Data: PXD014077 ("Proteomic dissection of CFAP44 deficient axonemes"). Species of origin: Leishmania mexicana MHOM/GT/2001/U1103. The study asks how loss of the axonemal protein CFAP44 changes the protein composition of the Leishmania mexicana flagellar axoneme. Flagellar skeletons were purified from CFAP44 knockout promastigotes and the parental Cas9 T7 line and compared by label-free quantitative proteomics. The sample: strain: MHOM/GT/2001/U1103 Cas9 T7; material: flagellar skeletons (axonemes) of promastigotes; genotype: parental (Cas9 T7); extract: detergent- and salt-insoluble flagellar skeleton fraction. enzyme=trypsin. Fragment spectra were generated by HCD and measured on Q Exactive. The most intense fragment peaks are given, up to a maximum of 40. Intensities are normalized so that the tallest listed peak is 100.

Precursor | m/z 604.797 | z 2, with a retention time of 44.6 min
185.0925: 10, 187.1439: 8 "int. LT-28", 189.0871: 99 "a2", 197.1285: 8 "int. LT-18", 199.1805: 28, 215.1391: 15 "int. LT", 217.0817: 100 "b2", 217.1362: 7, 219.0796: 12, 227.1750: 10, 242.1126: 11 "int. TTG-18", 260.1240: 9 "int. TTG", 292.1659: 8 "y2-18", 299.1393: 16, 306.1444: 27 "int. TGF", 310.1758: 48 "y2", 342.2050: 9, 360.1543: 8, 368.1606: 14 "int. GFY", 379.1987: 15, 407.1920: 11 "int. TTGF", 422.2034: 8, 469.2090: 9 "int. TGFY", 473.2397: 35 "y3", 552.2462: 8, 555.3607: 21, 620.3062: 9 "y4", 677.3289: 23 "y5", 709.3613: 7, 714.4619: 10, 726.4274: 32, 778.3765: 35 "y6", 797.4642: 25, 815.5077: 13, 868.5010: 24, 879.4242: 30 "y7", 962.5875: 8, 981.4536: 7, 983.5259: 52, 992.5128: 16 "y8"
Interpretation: SELTTGFYYK
Assignment confidence: 99%
Modified residues: none
Intensity explained: 61%
Backbone bonds with an ion: 7 of 9
From protein: Chaperonin TCP20 (LMXM_13_1660, E9APJ0)
Residues: 244-253
Species: Leishmania mexicana
Observed mass: 1207.579 Da
Residues whose order the peaks leave open: S1-E2, Y9-K10
Probable second peptide in the scan: LLDAAGNPVALR [z=2] - b2 227.1750, b3 342.2050, y5 555.3607, y7 726.4274, y8 797.4642, y9 868.5010, y10 983.5259